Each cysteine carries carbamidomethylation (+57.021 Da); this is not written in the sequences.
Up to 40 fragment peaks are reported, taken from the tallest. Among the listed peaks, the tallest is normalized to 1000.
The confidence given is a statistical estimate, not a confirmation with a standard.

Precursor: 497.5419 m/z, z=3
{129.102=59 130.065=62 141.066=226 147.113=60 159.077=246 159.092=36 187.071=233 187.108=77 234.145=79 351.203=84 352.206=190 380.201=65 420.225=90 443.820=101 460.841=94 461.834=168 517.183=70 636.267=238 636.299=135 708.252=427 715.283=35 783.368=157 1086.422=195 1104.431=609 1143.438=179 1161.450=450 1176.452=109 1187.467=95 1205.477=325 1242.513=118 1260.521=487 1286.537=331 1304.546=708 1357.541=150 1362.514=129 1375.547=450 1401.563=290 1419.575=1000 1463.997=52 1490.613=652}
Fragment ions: nothing assigned
Likeliest peptide: unknown
Observed mass: 1489.604 Da

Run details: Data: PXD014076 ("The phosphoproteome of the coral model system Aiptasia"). The sample was sourced from Exaiptasia diaphana. Phosphoproteomics of the sea anemone Aiptasia comparing aposymbiotic (symbiont-free) and symbiotic anemones. Conditions of this sample: material: whole anemones; extract: TiO2 phosphopeptide enrichment after high pH fractionation. Proteins were digested with trypsin. Where isotope peaks gave a fragment's charge, it was converted to its singly charged m/z.